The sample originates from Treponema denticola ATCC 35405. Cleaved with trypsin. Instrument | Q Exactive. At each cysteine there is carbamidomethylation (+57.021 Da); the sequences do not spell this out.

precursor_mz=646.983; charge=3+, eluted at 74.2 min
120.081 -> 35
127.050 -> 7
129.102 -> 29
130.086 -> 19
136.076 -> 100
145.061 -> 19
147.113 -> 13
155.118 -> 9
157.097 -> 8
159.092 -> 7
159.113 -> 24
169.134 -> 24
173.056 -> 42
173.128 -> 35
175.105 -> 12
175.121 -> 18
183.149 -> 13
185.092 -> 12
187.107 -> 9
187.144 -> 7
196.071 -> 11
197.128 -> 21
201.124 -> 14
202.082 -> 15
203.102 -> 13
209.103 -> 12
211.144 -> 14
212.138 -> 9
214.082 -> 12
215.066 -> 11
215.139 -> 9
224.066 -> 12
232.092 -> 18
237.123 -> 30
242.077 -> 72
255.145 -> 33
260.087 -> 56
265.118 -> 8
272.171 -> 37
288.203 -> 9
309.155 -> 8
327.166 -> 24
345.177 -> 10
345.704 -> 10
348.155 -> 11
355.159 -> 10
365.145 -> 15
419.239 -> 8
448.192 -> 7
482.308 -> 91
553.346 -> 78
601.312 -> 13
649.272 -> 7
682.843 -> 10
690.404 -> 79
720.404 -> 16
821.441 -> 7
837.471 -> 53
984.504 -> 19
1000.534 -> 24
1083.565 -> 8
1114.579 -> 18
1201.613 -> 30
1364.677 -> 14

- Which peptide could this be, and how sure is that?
  1. DGSITTYSNYFHAPIPR, firm

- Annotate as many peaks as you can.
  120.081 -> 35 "F immonium"
127.050 -> 7 "?"
129.102 -> 29 "?"
130.086 -> 19 "?"
136.076 -> 100 "Y immonium"
145.061 -> 19 "a2"
147.113 -> 13 "?"
155.118 -> 9 "?"
157.097 -> 8 "?"
159.092 -> 7 "?"
159.113 -> 24 "?"
169.134 -> 24 "?"
173.056 -> 42 "b2"
173.128 -> 35 "int(SI-CO)"
175.105 -> 12 "?"
175.121 -> 18 "y1"
183.149 -> 13 "int(PI-CO)"
185.092 -> 12 "int(TT-H2O)"
187.107 -> 9 "?"
187.144 -> 7 "int(IT-CO)"
196.071 -> 11 "?"
197.128 -> 21 "int(IT-H2O)"
201.124 -> 14 "int(SI)"
202.082 -> 15 "int(SN)"
203.102 -> 13 "int(TT)"
209.103 -> 12 "int(HA)"
211.144 -> 14 "int(PI)"
212.138 -> 9 "?"
214.082 -> 12 "?"
215.066 -> 11 "?"
215.139 -> 9 "int(IT)"
224.066 -> 12 "?"
232.092 -> 18 "a3"
237.123 -> 30 "int(TY-CO)"
242.077 -> 72 "b3-H2O"
255.145 -> 33 "y2-NH3"
260.087 -> 56 "b3"
265.118 -> 8 "int(TY)"
272.171 -> 37 "y2"
288.203 -> 9 "?"
309.155 -> 8 "?"
327.166 -> 24 "?"
345.177 -> 10 "?"
345.704 -> 10 "y6^2+"
348.155 -> 11 "?"
355.159 -> 10 "b4-H2O"
365.145 -> 15 "int(YSN)"
419.239 -> 8 "y7^2+"
448.192 -> 7 "?"
482.308 -> 91 "y4"
553.346 -> 78 "y5"
601.312 -> 13 "y10^2+"
649.272 -> 7 "?"
682.843 -> 10 "y11^2+"
690.404 -> 79 "y6"
720.404 -> 16 "?"
821.441 -> 7 "?"
837.471 -> 53 "y7"
984.504 -> 19 "?"
1000.534 -> 24 "y8"
1083.565 -> 8 "?"
1114.579 -> 18 "y9"
1201.613 -> 30 "y10"
1364.677 -> 14 "y11"

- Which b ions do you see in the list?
  b2 and b3.

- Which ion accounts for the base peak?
  The ion at m/z 136.076 is Y immonium, corresponding to the immonium ion of tyrosine.

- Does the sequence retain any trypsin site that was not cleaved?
  None present.